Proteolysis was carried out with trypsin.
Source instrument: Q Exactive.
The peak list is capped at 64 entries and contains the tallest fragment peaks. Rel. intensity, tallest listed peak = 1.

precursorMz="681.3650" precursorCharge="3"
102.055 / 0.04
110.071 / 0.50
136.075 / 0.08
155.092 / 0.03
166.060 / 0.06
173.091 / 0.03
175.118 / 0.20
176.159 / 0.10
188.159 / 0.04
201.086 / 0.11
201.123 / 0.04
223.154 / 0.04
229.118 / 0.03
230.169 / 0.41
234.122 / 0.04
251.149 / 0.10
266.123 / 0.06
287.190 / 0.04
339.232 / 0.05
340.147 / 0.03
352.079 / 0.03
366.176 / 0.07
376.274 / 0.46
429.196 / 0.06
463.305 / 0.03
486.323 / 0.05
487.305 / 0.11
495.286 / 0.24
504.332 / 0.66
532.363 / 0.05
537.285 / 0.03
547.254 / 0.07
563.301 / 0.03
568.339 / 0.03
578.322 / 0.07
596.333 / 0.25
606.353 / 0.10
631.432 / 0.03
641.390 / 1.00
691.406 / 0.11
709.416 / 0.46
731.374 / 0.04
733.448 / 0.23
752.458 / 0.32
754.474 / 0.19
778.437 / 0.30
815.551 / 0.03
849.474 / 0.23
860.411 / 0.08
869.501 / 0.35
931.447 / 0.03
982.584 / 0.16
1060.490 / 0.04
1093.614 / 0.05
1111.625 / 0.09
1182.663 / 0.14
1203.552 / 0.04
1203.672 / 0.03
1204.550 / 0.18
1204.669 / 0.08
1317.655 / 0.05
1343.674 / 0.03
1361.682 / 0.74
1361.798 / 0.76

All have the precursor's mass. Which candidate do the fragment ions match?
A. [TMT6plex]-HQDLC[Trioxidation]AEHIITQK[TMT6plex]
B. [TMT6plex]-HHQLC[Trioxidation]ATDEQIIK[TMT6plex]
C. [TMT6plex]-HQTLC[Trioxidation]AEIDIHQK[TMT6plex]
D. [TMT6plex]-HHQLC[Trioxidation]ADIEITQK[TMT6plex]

C.

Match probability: 90%
Marked peaks: 102.055 [imm(E)], 110.071 [imm(H)], 173.091 [internal AE-28], 201.086 [internal AE], 201.123 [internal ID-28], 223.154 [internal IH-28], 229.118 [internal ID], 230.169 [tag ion], 251.149 [internal IH], 266.123 [internal HQ], 339.232 [a1], 352.079 [internal C[Trioxidation]AE], 366.176 [internal DIH], 376.274 [y1], 429.196 [internal AEID], 486.323 [y2-18], 487.305 [y2-17], 495.286 [b2], 504.332 [y2], 568.339 [a3], 578.322 [b3-18], 596.333 [b3], 641.390 [y3], 691.406 [b4-18], 709.416 [b4], 754.474 [y4], 860.411 [b5], 869.501 [y5], 931.447 [b6], 982.584 [y6], 1060.490 [b7], 1093.614 [y7-18], 1111.625 [y7], 1182.663 [y8]